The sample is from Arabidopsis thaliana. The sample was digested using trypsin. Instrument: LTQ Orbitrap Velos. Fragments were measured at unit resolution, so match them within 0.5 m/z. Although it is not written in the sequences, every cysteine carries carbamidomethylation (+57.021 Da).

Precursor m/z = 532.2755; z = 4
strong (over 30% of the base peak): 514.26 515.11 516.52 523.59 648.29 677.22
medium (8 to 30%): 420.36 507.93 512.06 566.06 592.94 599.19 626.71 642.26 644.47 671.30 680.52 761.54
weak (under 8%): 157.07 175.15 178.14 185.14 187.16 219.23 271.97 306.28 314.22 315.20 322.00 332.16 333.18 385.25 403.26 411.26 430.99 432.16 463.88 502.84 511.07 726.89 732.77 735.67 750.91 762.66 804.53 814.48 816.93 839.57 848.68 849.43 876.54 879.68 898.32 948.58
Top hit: PSFVSSPHSTGIPGSM[Oxidation]RPLR
Probability: 95%
Other possibilities: PSFVSSPHSTGIP[Oxidation]GSMRPLR (5%)
Formula: C92H148N28O28S | Precursor error: -0.5 ppm | Share of listed intensity explained: 53% | Bond coverage: 9 of 19 | Precursor neutral mass: 2125.073 Da | Residues the ladder does not order: P7-H8, G11-R17, P18-R20
Matched peaks, assuming the first:
m/z 385.25: y3
m/z 644.47: y12++
m/z 761.54: y14++
m/z 507.93: y14+++
m/z 848.68: y16++
m/z 566.06: y16+++
m/z 677.22: y19+++
m/z 185.14: b2
m/z 332.16: b3
m/z 420.36: b8++
m/z 463.88: b9++
m/z 514.26: b10++
m/z 814.48: y7-H2O
m/z 642.26: y18-H2O+++
m/z 314.22: b3-H2O
m/z 403.26: a4
m/z 599.19: y17+++ or b12++
m/z 648.29: b13++ or y18+++
m/z 671.30: y5-NH3 or y19-H2O+++